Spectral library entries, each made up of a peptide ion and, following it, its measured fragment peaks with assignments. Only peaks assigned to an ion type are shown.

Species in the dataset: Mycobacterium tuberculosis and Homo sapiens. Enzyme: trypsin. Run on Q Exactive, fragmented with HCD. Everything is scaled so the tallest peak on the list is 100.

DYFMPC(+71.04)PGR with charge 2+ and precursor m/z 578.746
1. (112.087,5) (R-17 immonium)
2. (120.081,100) (F immonium)
3. (136.075,52) (Y immonium)
4. (158.092,5) (y1-17)
5. (175.118,28) (y1)
6. (244.111,9) (int. PC(+71.04)-28)
7. (251.101,58) (a2)
8. (272.104,9) (int. PC(+71.04))
9. (279.096,36) (b2)
10. (300.648,12) (y5^2)
11. (312.165,9) (y3-17)
12. (329.192,14) (y3)
13. (426.163,5) (b3)
14. (503.237,6) (y4)
15. (600.290,69) (y5)
16. (731.330,16) (y6)
17. (878.396,7) (y7)
Conf.: 0.90